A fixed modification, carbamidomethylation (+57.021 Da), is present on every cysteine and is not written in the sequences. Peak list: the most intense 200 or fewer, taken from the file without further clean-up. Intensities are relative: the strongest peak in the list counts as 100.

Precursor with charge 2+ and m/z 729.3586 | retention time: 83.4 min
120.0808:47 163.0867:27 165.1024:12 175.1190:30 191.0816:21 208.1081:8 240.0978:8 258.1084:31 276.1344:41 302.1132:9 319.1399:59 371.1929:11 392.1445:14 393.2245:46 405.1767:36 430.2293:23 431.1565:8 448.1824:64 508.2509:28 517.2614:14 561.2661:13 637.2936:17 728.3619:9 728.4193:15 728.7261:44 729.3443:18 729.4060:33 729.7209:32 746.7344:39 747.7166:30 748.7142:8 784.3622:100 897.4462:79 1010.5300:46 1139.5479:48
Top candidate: (carb)-FQELIFEDFAR [firm]
Modified residues: carbamylation on the N-terminus
Intensity explained: 61%
Taxon: Homo sapiens
Measured neutral mass: 1456.703 Da
Order not fixed by the main ion series: F9-A10
What each peak is: y6 = 784.3622 | y7 = 897.4462 | b3 = 448.1824 | b2 = 319.1399 | imm F = 120.0808 | y8 = 1010.5300 | y3 = 393.2245 | int. QE = 258.1084 | y1 = 175.1190 | y4 = 508.2509 | a1 = 163.0867 | b1 = 191.0816 | y5 = 637.2936 | int. FED = 392.1445 | b4 = 561.2661 | int. QEL = 371.1929 | b2-NH3 = 302.1132 | int. QE-H2O = 240.0978 | b3-NH3 = 431.1565

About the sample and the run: The material is from Homo sapiens. Proteolytic enzyme: trypsin. Fragmentation used: HCD.